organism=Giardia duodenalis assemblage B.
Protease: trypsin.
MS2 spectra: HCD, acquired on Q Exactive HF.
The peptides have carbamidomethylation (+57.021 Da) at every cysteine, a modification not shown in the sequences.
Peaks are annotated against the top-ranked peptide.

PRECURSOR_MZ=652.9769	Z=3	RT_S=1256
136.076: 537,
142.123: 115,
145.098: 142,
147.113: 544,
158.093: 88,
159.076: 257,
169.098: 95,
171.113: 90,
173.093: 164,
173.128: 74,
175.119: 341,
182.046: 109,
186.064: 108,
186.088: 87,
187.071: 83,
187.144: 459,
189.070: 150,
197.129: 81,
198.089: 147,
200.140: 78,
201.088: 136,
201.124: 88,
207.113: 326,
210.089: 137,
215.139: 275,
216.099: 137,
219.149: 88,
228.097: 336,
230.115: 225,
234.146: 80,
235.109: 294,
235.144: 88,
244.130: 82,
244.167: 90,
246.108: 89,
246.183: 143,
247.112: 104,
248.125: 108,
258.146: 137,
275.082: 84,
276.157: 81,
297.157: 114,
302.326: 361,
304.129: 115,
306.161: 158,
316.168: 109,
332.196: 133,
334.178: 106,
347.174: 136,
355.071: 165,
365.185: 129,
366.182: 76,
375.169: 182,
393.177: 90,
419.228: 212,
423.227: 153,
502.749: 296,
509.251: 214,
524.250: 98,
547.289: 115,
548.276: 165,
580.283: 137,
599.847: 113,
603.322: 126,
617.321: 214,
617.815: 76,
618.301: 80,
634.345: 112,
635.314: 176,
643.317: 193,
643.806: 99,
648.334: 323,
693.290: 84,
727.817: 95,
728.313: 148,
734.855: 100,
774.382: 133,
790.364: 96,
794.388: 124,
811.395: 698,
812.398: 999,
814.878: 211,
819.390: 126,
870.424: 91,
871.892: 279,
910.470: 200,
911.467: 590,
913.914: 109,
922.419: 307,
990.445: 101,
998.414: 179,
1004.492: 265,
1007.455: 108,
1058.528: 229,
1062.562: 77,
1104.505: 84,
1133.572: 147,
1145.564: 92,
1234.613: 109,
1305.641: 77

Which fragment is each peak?
* 147.113 = y1
* 246.183 = y2
* 819.390 = y7
* 1133.572 = y10
* 1234.613 = y11
* 617.815 = y11++
* 1305.641 = y12
* 734.855 = y13++
* 814.878 = y14++
* 871.892 = y15++
* 922.419 = y16++
* 215.139 = b2
* 1058.528 = y9-H2O
* 913.914 = y16-NH3++
* 197.129 = b2-H2O
* 187.144 = a2
* 230.115 = int ATG
* 136.076 = imm. Y

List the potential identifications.
1. ITNCYATGEKDQQMAVK	firm
Apparently also in the isolation window: ASSFVYTQSGQK [z=2] - b2 159.076, b3 246.108, b4 393.177, y4 419.228, y6 648.334, y7 811.395